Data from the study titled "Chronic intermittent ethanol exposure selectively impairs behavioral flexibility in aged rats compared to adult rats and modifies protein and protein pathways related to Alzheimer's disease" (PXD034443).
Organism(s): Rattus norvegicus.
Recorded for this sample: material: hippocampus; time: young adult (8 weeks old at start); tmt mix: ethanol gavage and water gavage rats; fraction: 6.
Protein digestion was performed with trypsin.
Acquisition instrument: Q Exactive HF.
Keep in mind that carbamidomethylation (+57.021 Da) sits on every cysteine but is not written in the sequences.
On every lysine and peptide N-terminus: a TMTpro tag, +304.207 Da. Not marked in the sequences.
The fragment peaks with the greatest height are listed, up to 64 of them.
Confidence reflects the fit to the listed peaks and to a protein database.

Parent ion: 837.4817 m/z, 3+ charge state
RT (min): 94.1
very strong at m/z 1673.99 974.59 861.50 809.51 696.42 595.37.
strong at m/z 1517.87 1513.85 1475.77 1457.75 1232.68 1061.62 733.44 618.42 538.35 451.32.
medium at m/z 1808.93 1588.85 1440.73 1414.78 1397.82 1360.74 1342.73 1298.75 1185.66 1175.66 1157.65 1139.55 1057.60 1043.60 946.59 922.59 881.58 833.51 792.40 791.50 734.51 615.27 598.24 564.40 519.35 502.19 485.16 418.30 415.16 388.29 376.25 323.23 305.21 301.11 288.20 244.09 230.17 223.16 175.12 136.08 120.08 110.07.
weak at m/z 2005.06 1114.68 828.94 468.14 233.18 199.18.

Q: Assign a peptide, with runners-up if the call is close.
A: LTVDQISNGQDLIITGSK
ID confidence: confident, 99%

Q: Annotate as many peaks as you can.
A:
b5	861.50
b6	974.59
y4	696.42
y5	809.51
y3	595.37
b4	733.44
y1	451.32
b7	1061.62
b3	618.42
b11-H2O	1457.75
y2	538.35
b9	1232.68
b11	1475.77
y6	922.59
b1	418.30
b7-H2O	1043.60
b2	519.35
b8	1175.66
tag ion	305.21
a6	946.59
internal GQD	301.11
internal DQ	244.09
b8-H2O	1157.65
internal NGQD	415.16
b10-H2O	1342.73
b12	1588.85
a5	833.51
b10	1360.74
y5-H2O	791.50